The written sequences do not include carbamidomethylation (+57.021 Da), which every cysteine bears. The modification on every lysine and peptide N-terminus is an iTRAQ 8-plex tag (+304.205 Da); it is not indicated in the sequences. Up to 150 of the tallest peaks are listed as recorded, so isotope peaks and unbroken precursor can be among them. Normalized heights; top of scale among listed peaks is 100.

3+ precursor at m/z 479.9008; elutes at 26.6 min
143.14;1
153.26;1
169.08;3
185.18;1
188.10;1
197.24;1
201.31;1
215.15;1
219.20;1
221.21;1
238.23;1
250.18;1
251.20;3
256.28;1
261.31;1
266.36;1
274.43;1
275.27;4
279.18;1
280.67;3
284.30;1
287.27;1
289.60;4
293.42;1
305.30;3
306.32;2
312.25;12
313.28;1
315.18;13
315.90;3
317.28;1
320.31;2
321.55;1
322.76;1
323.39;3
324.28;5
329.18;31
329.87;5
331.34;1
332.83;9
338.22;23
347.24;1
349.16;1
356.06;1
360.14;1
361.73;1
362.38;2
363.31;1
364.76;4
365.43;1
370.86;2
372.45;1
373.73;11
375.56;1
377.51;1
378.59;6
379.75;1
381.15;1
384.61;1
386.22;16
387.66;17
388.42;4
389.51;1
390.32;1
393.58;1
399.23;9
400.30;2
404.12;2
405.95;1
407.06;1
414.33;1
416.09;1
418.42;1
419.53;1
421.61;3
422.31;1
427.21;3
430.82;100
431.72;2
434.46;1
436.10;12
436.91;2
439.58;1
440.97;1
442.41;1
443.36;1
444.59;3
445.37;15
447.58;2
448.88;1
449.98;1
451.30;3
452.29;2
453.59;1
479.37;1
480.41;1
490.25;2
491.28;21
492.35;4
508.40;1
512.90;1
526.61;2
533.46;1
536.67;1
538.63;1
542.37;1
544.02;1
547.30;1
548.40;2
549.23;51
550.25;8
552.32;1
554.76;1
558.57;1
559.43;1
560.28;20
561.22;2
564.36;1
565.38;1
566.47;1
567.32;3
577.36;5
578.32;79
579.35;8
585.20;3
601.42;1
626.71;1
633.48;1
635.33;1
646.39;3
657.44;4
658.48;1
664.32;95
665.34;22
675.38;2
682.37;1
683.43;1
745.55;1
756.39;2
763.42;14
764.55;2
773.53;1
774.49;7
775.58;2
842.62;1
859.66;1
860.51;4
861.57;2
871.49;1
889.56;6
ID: GESPVDYD[-18.0106]GGR, probability 80%
Ions assigned: 275.27 (y5²⁺) | 332.83 (y6²⁺) | 338.22 (b4²⁺) | 362.38 (b1) | 386.22 (y4) | 387.66 (b5²⁺) | 430.82 (y8²⁺) | 445.37 (b6²⁺) | 491.28 (b2) | 492.35 (b2 13C) | 549.23 (y5) | 550.25 (y5 13C) | 560.28 (b3-H2O) | 561.22 (b3-H2O 13C) | 578.32 (b3) | 579.35 (b3 13C) | 657.44 (b4-H2O) | 658.48 (b4-H2O 13C) | 664.32 (y6) | 665.34 (y6 13C) | 763.42 (y7) | 764.55 (y7 13C) | 774.49 (b5) | 775.58 (b5 13C) | 860.51 (y8) | 861.57 (y8 13C) | 889.56 (b6)

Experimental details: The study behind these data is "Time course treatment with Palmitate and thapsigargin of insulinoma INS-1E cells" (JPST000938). Species sampled: Rattus rattus. Sample conditions: material: INS-1E insulinoma cells; strain: INS-1E. The enzyme used for digestion was trypsin. Mass spectrometer LTQ Orbitrap Velos, fragmentation CID. Fragment masses are of low resolution, good to about 0.5 m/z.